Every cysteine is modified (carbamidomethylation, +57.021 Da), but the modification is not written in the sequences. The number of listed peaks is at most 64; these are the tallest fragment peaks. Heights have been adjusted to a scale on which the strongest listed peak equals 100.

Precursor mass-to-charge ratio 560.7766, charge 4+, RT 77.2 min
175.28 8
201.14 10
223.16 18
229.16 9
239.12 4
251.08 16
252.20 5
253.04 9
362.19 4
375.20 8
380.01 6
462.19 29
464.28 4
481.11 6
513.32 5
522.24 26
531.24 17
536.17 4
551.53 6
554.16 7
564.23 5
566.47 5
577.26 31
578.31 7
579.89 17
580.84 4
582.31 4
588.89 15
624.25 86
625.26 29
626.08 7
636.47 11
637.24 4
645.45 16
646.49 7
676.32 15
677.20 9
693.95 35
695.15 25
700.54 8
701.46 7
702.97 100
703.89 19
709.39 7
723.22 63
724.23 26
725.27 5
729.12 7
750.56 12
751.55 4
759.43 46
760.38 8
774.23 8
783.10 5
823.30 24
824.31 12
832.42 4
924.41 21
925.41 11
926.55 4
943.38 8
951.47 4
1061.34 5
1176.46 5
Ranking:
1. HIEEDVIDIDHTFVDSSLR	99%
Intensity explained: 76% | Taxon: Filifactor alocis | Observed mass: 2239.077 Da | Residues the ladder does not order: H1-I2, E4-D5, S17-R19
Labelled peaks: 223.16 (a2) | 251.08 (b2) | 375.20 (y3) | 380.01 (b3) | 462.19 (y4) | 522.24 (y9-H2O²⁺ or b13³⁺) | 531.24 (y9²⁺) | 577.26 (y5) | 578.31 (y5 13C) | 579.89 (y10-H2O²⁺) | 588.89 (y10²⁺) | 624.25 (b5) | 625.26 (b5 13C) | 636.47 (y11-H2O²⁺) | 645.45 (y11²⁺) | 676.32 (y6) | 693.95 (y12-H2O²⁺) | 702.97 (y12²⁺) | 709.39 (b12²⁺) | 723.22 (b6) | 724.23 (b6 13C) | 750.56 (y13-H2O²⁺) | 759.43 (y13²⁺) | 823.30 (y7) | 824.31 (y7 13C) | 832.42 (b14²⁺) | 924.41 (y8) | 925.41 (y8 13C) | 951.47 (b8) | 1061.34 (y9) | 1176.46 (y10)

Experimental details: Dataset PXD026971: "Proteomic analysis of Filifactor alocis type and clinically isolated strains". Derived from Filifactor alocis. The sample: material: cells; medium: fastidious anaerobe agar; time: 3 days; extract: tryptic digest (PreOmics iST). Proteins were subjected to digestion with trypsin. Instrument = Orbitrap Fusion; fragmentation = HCD. Expect fragment mass errors of up to 0.5 m/z.